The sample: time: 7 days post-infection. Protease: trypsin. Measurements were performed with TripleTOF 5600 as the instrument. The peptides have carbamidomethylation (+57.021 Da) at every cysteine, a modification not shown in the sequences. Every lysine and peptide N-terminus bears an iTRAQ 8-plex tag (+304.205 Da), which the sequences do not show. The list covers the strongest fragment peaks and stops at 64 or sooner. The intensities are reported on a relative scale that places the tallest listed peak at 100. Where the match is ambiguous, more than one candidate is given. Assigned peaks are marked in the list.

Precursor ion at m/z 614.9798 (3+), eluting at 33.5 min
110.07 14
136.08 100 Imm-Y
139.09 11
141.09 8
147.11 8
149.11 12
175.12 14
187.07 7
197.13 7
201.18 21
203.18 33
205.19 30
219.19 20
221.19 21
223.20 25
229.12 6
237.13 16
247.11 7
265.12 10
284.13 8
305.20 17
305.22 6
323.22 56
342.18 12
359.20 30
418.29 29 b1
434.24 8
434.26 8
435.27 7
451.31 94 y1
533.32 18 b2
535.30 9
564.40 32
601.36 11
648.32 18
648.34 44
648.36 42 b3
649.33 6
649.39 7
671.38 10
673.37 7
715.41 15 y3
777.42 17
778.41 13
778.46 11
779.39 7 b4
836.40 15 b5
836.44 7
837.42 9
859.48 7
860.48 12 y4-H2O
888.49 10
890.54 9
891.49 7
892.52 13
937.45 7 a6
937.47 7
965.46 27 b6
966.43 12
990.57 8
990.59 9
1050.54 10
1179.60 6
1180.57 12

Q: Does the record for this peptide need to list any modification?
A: Nope.

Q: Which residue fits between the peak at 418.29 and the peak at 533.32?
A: Difference 115.03, in line with aspartate (D) (residue mass 115.03).

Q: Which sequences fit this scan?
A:
1. LDDMGEYTYK (confidence 0.99)

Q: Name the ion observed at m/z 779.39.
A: m/z 779.39 corresponds to b4, i.e. the first 4 residues (LDDM), charge 1+.

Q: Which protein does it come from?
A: Titin (TTN, A0ABI8A553), residues 2674 to 2683.

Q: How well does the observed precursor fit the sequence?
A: Taking 614.9850 as the calculated m/z, the error equals -8.4 ppm.